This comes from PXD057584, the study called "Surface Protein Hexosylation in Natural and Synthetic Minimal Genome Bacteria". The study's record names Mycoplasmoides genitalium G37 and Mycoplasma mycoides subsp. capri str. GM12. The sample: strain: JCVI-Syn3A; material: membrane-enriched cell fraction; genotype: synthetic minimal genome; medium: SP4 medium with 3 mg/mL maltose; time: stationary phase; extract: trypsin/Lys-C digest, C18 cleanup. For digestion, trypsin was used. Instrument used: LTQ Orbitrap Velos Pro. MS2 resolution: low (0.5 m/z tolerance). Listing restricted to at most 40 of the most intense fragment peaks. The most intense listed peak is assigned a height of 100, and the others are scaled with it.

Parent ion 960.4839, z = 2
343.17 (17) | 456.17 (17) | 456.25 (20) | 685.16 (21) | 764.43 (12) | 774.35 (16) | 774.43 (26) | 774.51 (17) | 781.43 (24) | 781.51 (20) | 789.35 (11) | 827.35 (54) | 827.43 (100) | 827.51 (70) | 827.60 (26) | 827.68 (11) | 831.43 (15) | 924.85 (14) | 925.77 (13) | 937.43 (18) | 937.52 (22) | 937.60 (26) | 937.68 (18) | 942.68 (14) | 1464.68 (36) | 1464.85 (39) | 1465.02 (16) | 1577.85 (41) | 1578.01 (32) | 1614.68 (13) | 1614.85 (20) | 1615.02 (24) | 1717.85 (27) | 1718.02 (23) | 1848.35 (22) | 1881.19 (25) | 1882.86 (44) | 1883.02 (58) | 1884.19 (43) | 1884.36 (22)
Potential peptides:
1) DLNLPDITTYEQLEQK [0.90]
Formula: C84H134N20O31
Monoisotopic mass: 1918.9524 Da
Explained intensity: 20%
Bond coverage: 5 of 15
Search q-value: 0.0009
Protein match: Trigger factor (tig, Q6MTF5)
Precursor neutral mass: 1918.953 Da
Assignments: 1577.85 y13; 1464.85 y12; 774.43 y6; 937.60 y7; 781.43 b7; 456.25 b4; 343.17 b3; 764.43 b7-NH3; 789.35 y13^2